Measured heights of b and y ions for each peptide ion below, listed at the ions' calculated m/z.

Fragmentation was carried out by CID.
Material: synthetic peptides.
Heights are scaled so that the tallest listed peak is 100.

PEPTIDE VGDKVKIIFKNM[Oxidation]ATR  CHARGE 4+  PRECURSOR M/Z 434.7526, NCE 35
276.167, int 1 = y2
314.195, int 1 = b6++
347.204, int 2 = y3
368.692, int 3 = y6++
370.737, int 9 = b7++
400.219, int 3 = b4
413.241, int 3 = y10+++
414.924, int 3 = b11+++
442.226, int 14 = y7++
488.962, int 9 = y12+++
494.239, int 1 = y4
498.768, int 11 = y8++
499.287, int 12 = b5
521.297, int 3 = b14+++
527.304, int 6 = y13+++
546.312, int 100 = y14+++
555.310, int 10 = y9++
564.861, int 2 = b10++
608.282, int 3 = y5
619.358, int 2 = y10++
627.382, int 4 = b6
668.892, int 2 = y11++

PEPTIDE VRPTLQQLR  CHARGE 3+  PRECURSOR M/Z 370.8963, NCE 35
175.119, int 8 = y1
208.634, int 3 = y3++
227.642, int 3 = b4++
256.177, int 7 = b2
272.664, int 29 = y4++
284.184, int 41 = b5++
288.203, int 16 = y2
329.206, int 3 = y5++
348.214, int 100 = b6++
353.230, int 7 = b3
412.243, int 14 = b7++
416.262, int 70 = y3
428.256, int 11 = y7++
454.277, int 18 = b4
468.785, int 5 = b8++
506.307, int 3 = y8++
544.320, int 43 = y4
567.361, int 23 = b5
695.420, int 2 = b6

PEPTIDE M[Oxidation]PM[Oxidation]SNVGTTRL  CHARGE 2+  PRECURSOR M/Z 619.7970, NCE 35
245.095, int 11 = b2
288.203, int 7 = y2
389.251, int 14 = y3
392.131, int 4 = b3
479.163, int 4 = b4
490.298, int 21 = y4
497.753, int 18 = y9++
546.279, int 18 = y10++
547.320, int 100 = y5
554.250, int 32 = b10++
593.206, int 14 = b5
646.388, int 25 = y6
692.274, int 14 = b6
760.431, int 14 = y7
847.463, int 29 = y8
994.499, int 21 = y9
1091.551, int 7 = y10

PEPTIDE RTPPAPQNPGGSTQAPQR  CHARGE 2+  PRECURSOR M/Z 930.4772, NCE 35
400.230, int 14 = y3
471.267, int 14 = y4
508.767, int 3 = b10++
523.299, int 19 = b5
556.776, int 3 = y11++
599.326, int 8 = y5
620.352, int 3 = b6
631.318, int 5 = b13++
669.331, int 11 = y13++
695.347, int 5 = b14++
700.374, int 8 = y6
704.850, int 5 = y14++
730.866, int 5 = b15++
748.410, int 16 = b7
753.376, int 5 = y15++
787.406, int 5 = y7
801.903, int 100 = y16++
844.427, int 8 = y8
852.427, int 11 = y17++
862.453, int 54 = b8
901.449, int 11 = y9
998.501, int 65 = y10
1016.527, int 3 = b10
1073.549, int 5 = b11
1112.544, int 14 = y11
1160.581, int 3 = b12
1261.628, int 3 = b13
1337.656, int 32 = y13
1389.687, int 22 = b14
1408.693, int 11 = y14
1460.724, int 70 = b15
1505.745, int 8 = y15
1602.798, int 78 = y16
1685.835, int 27 = b17
1703.846, int 24 = y17

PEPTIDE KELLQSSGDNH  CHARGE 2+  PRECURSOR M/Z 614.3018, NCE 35
258.145, int 15 = b2
270.120, int 37 = y2
308.620, int 2 = y6++
350.205, int 7 = b6++
371.229, int 24 = b3
372.649, int 9 = y7++
385.147, int 4 = y3
393.721, int 2 = b7++
422.232, int 7 = b8++
429.191, int 4 = y8++
442.168, int 22 = y4
479.746, int 9 = b9++
484.313, int 50 = b4
485.733, int 17 = y9++
529.200, int 41 = y5
536.767, int 7 = b10++
550.254, int 22 = y10++
699.404, int 35 = b6
744.291, int 33 = y7
786.436, int 20 = b7
843.457, int 17 = b8
857.375, int 67 = y8
958.484, int 100 = b9
970.459, int 54 = y9
1072.527, int 65 = b10
1099.501, int 52 = y10

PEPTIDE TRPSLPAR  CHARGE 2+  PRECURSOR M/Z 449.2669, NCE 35
175.119, int 12 = y1
258.156, int 20 = b2
320.692, int 11 = y6++
326.692, int 9 = b6++
343.209, int 6 = y3
398.743, int 3 = y7++
442.241, int 1 = b4
456.293, int 2 = y4
543.325, int 3 = y5
555.325, int 17 = b5
640.378, int 100 = y6
723.415, int 21 = b7

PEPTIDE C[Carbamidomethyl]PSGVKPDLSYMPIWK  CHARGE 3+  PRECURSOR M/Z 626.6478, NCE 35
223.642, int 1 = y3++
258.091, int 11 = b2
272.168, int 4 = y4++
315.157, int 2 = b6++
333.192, int 11 = y2
337.688, int 4 = y5++
345.123, int 9 = b3
363.684, int 5 = b7++
402.144, int 4 = b4
419.220, int 4 = y6++
421.197, int 9 = b8++
446.276, int 5 = y3
462.736, int 5 = y7++
477.739, int 11 = b9++
501.213, int 17 = b5
519.278, int 4 = y8++
521.255, int 9 = b10++
543.329, int 54 = y4
576.792, int 7 = y9++
602.787, int 12 = b11++
668.307, int 10 = b12++
674.369, int 35 = y5
689.365, int 14 = y11++
716.834, int 4 = b13++
726.360, int 2 = b7
738.900, int 9 = y12++
767.410, int 27 = y13++
773.376, int 6 = b14++
810.926, int 100 = y14++
837.433, int 41 = y6
841.387, int 4 = b8
859.453, int 25 = y15++
866.415, int 7 = b15++
924.465, int 31 = y7
954.471, int 5 = b9
1037.549, int 12 = y8
1041.503, int 5 = b10
1152.576, int 2 = y9
1204.567, int 2 = b11
1249.629, int 7 = y10
1335.607, int 2 = b12